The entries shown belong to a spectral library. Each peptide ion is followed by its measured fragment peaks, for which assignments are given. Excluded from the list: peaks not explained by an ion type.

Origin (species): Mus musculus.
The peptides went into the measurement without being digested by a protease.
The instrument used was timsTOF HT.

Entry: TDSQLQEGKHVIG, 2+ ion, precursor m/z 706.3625
217.09 Th / 12 b2+
288.19 Th / 22 y3+
350.22 Th / 10 internal HVI
404.18 Th / 12 a4+
414.16 Th / 14 b4-H2O+
432.17 Th / 48 b4+
545.26 Th / 37 b5+
553.76 Th / 15 b10-H2O++
562.77 Th / 100 b10++
598.33 Th / 47 y11++
603.30 Th / 11 b11-H2O++
610.37 Th / 44 y6+
612.30 Th / 94 b11++
647.34 Th / 10 y12-NH3++
668.85 Th / 63 b12++
669.35 Th / 65 b12++ iso1
673.31 Th / 15 b6+
697.35 Th / 28 precursor-H2O++
739.41 Th / 22 y7+
802.35 Th / 15 b7+
850.44 Th / 25 y8-NH3+
867.47 Th / 41 y8+
980.55 Th / 20 y9+
Reliability: 99%

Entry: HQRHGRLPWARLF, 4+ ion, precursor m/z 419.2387
378.19 Th / 73 b6-NH3++
386.70 Th / 20 b6++
434.74 Th / 40 b7-NH3++
506.31 Th / 100 y4+
512.96 Th / 18 y12+++
558.32 Th / 22 y9++
626.85 Th / 29 y10++
692.39 Th / 90 y5+
789.44 Th / 30 y6+
790.45 Th / 31 y6+ iso1
Reliability: 99%